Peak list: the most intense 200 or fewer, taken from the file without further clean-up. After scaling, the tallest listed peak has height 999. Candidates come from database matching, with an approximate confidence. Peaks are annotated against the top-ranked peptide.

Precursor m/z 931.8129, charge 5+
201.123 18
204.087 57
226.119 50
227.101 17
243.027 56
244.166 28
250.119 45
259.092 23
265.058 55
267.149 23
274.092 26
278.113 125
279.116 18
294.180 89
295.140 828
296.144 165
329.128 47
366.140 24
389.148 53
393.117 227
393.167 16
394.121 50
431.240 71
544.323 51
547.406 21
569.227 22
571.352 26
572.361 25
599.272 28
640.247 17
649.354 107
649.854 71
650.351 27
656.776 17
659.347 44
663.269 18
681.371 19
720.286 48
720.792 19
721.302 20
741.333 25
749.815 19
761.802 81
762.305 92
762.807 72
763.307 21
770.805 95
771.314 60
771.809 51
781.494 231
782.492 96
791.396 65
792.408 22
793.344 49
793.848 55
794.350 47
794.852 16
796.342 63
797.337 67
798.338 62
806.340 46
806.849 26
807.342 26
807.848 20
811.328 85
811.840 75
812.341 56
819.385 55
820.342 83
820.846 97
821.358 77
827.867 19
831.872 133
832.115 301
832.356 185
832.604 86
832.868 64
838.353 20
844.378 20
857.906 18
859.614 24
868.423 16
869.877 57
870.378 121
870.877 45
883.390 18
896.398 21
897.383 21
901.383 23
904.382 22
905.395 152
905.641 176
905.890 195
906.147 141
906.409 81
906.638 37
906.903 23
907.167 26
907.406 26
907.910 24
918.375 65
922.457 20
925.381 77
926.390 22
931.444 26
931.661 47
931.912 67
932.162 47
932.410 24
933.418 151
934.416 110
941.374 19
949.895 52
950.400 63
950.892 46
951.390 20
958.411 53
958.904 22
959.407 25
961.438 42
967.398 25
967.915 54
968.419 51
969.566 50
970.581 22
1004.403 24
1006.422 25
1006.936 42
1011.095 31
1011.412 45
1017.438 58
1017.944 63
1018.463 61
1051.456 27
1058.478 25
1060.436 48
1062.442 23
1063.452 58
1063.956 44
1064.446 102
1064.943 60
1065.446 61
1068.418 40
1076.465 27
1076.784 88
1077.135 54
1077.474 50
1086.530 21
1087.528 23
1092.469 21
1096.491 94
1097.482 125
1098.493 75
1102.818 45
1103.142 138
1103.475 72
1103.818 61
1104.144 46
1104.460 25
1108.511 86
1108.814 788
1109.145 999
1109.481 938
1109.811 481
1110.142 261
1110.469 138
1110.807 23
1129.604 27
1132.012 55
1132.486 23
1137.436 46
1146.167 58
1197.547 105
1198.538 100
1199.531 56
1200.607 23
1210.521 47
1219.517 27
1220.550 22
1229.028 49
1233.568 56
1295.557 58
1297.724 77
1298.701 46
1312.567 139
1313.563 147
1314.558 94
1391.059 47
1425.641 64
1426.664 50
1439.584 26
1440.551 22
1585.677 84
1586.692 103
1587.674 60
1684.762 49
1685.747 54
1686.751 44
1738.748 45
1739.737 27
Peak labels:
mz,ion
294.18,y2 +FK
431.24,y3 +H
544.32,y4 +L
659.35,y5 +D
819.39,y6 +C[+57.0215]
933.42,y7 +N
1096.49,y8 +Y
1197.55,y9 +T
599.27,y9^2
1312.57,y10 +D
656.78,y10^2
1425.64,y11 +L
1585.68,y12 +C[+57.0215]
793.34,y12^2
1684.76,y13 +V
1295.56,y10-17
883.39,y14-18^2
1313.56,y21-17^2
793.85,y12^2 iso1
794.35,y12^2 iso2
794.85,y12^2 iso3
934.42,y7 iso1
1586.69,y12 iso1
First choice: [+43.0058]-ENKYSRAKSPQPPVEEEDEHFDDTVVC[+57.0215]LDTYNC[+57.0215]DLHFK (0.90)
Precursor mass error: -8.0 ppm; Explained intensity: 11%; From protein: Heterogeneous nuclear ribonucleoprotein U (HNRNPU, Q00839); Position in protein: 263-300; Precursor neutral mass: 4654.028 Da

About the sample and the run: Sample from Homo sapiens. Dissociation method: HCD.